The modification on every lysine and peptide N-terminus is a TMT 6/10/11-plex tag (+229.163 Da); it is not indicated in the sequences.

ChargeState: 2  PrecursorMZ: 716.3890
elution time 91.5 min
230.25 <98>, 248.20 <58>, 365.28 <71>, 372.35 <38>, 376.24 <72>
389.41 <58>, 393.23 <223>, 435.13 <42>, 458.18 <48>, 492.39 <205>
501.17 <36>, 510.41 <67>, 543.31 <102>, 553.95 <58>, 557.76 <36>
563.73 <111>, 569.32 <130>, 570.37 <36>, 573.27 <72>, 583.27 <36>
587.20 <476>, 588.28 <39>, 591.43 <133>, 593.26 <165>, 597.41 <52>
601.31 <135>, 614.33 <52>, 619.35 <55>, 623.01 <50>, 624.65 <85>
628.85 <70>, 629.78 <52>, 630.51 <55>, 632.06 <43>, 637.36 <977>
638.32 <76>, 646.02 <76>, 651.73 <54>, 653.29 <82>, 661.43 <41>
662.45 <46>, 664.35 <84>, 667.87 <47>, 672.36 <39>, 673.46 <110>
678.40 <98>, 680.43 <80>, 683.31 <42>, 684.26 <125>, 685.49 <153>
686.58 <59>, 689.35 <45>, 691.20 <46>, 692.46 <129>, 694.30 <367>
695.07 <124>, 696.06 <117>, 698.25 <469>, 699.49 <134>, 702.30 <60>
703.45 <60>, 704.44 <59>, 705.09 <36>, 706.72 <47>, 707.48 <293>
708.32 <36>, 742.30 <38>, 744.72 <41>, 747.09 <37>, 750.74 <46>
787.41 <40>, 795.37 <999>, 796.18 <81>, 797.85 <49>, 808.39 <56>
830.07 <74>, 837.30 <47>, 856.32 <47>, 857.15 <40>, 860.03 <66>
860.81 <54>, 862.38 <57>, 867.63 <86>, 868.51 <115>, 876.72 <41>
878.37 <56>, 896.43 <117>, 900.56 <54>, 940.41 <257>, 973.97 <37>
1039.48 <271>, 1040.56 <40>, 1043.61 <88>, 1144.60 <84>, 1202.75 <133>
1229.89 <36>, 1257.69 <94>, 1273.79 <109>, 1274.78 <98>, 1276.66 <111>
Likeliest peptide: YVTSDTFTLR (99%)
Calculated mass: 1430.7608 Da; Explained intensity: 39%; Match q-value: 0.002; Observed mass: 1430.763 Da; Residues whose order the peaks leave open: none
Ions assigned: a1 (365.28) | b1 (393.23) | b2 (492.39) | b3 (593.26) | y5-H2O (619.35) | y5 (637.36) | y5 M+1 (638.32) | b4 (680.43) | precursor-H2O^2+ (707.48) | b5 (795.37) | b5 M+1 (796.18) | b6-H2O (878.37) | b6 (896.43) | y8 (940.41) | y9 (1039.48) | y9 M+1 (1040.56) | b7 (1043.61) | b8 (1144.60) | b9 (1257.69)

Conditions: Digestion: trypsin. For these measurements the instrument was Orbitrap Fusion Lumos and fragmentation was done by CID. Low-resolution MS/MS; allow 0.5 m/z on fragment masses.